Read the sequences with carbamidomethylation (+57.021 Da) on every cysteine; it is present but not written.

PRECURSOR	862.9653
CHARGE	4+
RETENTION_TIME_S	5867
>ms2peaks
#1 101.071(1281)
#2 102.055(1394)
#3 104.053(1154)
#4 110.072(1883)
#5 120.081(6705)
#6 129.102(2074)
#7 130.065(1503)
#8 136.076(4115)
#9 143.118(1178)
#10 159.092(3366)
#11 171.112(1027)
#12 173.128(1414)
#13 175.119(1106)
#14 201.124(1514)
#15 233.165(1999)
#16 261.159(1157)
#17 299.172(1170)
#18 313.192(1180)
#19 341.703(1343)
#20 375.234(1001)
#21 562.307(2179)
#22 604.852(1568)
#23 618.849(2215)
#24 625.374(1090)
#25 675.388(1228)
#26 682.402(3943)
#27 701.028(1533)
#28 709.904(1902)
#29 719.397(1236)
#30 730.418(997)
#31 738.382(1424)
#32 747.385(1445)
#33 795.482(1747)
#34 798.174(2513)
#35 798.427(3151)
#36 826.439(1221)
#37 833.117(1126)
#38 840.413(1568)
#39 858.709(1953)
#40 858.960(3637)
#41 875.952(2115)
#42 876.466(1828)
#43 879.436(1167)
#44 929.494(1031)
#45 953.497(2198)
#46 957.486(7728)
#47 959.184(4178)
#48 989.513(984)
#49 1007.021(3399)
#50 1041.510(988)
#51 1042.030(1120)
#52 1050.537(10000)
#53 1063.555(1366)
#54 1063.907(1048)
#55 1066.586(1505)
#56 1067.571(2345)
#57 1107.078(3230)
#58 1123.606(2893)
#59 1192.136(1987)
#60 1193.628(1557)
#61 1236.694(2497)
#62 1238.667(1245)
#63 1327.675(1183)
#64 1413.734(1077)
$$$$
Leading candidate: FLWQHQLLGLLSVYTRPSCGPEALGHLLSR
Reliability: 99%
Elemental formula: C158H246N44O41S
Intensity explained: 73%
Protein: Integrator complex subunit 5 (INTS5, Q6P9B9)
Position in protein: 496-525
Residues the ladder does not order: F1-L2, W3-Q6, T15-R16, P17-A23, H26-L27, L28-S29
Interpreted peaks: imm Q 101.07, imm E 102.06, imm H 110.07, imm F 120.08, imm Y 136.08, internal-LG-CO 143.12, imm W 159.09, internal-LG 171.11, internal-LS-CO 173.13, y1 175.12, internal-LS 201.12, a2 233.17, b2 261.16, y5(2+) 313.19, y6(2+) 341.70, y3 375.23, b9(2+) 562.31, b10(2+) 618.85, y5 625.37, b11(2+) 675.39, y6 682.40, b12-H2O(2+) 709.90, y20(3+) 738.38, y14(2+) 747.39, y7 795.48, b6 840.41, parent-NH3(4+) 858.71, parent-NH3(4+) iso1 858.96, y16(2+) 875.95, b7 953.50, y17(2+) 957.49, y18(2+) 1007.02, y19-NH3(2+) 1042.03, y19(2+) 1050.54, y28(3+) 1063.56, b8 1066.59, y20(2+) 1107.08, b9 1123.61, y22(2+) 1192.14, b10 1236.69, b23(2+) 1327.68

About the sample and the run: Source species: Homo sapiens. Sample details: extract: K-GG peptide immunoprecipitation; dose: 15 mg protein input. The enzyme used for digestion was trypsin. Fragmentation method: HCD.